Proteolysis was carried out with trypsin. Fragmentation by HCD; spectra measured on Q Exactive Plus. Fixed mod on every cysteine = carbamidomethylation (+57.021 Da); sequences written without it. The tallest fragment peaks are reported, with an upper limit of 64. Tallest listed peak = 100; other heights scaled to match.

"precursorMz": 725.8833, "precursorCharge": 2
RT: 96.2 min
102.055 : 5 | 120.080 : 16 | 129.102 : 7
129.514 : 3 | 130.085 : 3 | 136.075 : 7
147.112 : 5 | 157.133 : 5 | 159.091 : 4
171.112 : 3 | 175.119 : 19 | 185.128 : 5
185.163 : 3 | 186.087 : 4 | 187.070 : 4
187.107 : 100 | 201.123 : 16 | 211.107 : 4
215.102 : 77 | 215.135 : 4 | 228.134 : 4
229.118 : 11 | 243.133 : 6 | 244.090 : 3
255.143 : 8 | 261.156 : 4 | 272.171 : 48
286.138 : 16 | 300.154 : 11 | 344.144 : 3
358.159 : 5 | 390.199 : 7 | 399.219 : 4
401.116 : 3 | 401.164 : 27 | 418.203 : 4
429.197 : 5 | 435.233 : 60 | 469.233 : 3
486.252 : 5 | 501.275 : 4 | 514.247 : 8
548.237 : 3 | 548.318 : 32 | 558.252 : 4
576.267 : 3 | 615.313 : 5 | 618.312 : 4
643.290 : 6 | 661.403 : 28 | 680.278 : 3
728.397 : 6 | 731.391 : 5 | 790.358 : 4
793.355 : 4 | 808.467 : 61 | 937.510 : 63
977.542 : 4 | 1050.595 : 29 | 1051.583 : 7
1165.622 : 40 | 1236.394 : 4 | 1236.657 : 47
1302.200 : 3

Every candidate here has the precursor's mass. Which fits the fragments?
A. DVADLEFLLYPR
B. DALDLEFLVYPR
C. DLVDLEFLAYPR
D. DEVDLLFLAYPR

Chosen: A (DVADLEFLLYPR).

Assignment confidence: 0.99
Peaks accounted for: immonium E (102.06); immonium F (120.08); immonium Y (136.08); internal-VA (171.11); y1 (175.12); internal-AD (187.07); a2 (187.11); internal-DL-28 (201.12); b2 (215.10); internal-DL (229.12); internal-LE (243.13); y2-17 (255.14); internal-FL (261.16); y2 (272.17); b3 (286.14); internal-ADL (300.15); internal-DLE (358.16); internal-LEF (390.20); internal-VADL (399.22); b4 (401.16); y3-17 (418.20); internal-ADLE (429.20); y3 (435.23); a5 (486.25); b5 (514.25); y4 (548.32); b6 (643.29); y5 (661.40); b7 (790.36); y6 (808.47); y7 (937.51); y8 (1050.60); y9 (1165.62); y10 (1236.66)